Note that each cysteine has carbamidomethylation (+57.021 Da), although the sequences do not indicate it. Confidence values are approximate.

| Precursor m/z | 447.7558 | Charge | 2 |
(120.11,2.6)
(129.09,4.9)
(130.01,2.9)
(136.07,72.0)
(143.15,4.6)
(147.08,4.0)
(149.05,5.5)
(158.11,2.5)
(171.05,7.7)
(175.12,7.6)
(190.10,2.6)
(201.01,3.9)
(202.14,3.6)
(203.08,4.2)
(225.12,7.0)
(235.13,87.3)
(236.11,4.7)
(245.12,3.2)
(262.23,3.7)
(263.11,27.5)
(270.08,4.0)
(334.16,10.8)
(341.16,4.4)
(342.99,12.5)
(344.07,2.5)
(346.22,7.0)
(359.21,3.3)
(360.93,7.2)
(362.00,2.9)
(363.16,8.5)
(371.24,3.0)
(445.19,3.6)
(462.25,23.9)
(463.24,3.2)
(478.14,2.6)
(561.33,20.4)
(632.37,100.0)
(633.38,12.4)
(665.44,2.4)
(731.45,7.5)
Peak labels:
175.12 y(1)
262.23 y(2)
363.16 y(3)
462.25 y(4)
561.33 y(5)
632.37 y(6)
731.45 y(7)
263.11 b(2)
334.16 b(3)
633.38 b(6)
158.11 y(1)-17
346.22 y(3)-17
445.19 y(4)-17
235.13 a(2)
463.24 y(4) 13C
Peptide call: YVAVVTSR
Confidence: 99%
Other candidates: none found
Mods: none | Theoretical neutral mass: 893.4971 Da | Precursor error: -0.0 ppm | Bonds covered: 7 of 7

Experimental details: The study's record names Rhizobium sp. Leaf68 and Sphingomonas sp. Leaf257. Proteins were digested with trypsin. Acquisition details: instrument Orbitrap Fusion, fragmentation HCD. Fragment tolerance: 0.5 m/z.